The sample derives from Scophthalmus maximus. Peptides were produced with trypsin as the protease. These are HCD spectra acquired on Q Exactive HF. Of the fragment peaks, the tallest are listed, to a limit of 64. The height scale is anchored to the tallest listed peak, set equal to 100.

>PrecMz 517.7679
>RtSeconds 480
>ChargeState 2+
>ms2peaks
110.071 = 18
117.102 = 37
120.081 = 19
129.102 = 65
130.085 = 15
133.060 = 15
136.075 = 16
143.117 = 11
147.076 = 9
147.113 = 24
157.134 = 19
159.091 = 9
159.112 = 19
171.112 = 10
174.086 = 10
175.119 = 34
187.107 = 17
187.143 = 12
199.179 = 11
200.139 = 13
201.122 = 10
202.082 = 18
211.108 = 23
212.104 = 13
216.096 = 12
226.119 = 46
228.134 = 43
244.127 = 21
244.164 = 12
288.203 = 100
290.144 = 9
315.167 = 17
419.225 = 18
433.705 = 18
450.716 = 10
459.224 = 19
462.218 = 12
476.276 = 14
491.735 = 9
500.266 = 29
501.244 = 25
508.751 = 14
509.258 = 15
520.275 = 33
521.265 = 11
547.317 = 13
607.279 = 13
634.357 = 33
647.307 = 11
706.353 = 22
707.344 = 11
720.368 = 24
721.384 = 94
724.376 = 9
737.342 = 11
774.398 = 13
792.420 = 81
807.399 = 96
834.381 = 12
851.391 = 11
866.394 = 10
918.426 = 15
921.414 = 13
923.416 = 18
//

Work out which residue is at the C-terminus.
K = lysine.

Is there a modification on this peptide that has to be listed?
None.

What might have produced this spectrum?
VQTWTGQSK
Probability correct: 99%

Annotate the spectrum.
y1 +K	147.11
y4 +GQS	419.23
y5 +T	520.28
y6 +W	706.35
y7 +T	807.40
b2 +VQ	228.13
y1-H2O	129.10
y1-NH3	130.09
y8-NH3	918.43
y8-H2O 2+	459.22
b2-NH3	211.11
a2	200.14
precursor-NH3 2+	509.26
imm W	159.09